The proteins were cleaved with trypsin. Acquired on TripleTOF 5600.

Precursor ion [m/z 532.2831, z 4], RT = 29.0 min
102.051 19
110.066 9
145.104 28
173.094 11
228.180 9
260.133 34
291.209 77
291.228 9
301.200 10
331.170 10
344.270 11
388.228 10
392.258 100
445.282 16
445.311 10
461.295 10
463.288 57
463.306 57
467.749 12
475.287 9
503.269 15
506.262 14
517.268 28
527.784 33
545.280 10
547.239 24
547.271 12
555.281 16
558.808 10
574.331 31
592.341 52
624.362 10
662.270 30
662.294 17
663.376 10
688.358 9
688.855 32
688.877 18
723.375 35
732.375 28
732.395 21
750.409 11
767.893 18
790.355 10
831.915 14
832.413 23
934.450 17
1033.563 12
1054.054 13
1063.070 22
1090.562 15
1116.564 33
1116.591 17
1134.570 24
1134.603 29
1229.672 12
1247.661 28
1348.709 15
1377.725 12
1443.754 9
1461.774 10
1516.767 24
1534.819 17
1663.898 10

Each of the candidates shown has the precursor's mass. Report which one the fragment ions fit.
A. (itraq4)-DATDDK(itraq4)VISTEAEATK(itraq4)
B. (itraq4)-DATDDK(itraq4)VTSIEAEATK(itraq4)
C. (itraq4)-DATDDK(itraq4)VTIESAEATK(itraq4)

Answer: C

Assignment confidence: near certain, 99%
Marked peaks:
260.133  b1
291.209  y1
331.170  b2
388.228  DK(itraq4) internal
392.258  y2
445.282  y3-H2O
463.306  y3
517.268  b7++
527.784  prec-H2O++++
547.239  b4
574.331  y4-H2O
592.341  y4
662.270  b5
663.376  y5
688.855  b10++
723.375  b11-H2O++
732.375  b11++
732.395  y6-H2O
750.409  y6
767.893  b12++
832.413  b13++
934.450  b6
1116.591  b8-H2O
1134.603  b8
1229.672  b9-H2O
1247.661  b9
1516.767  b12-H2O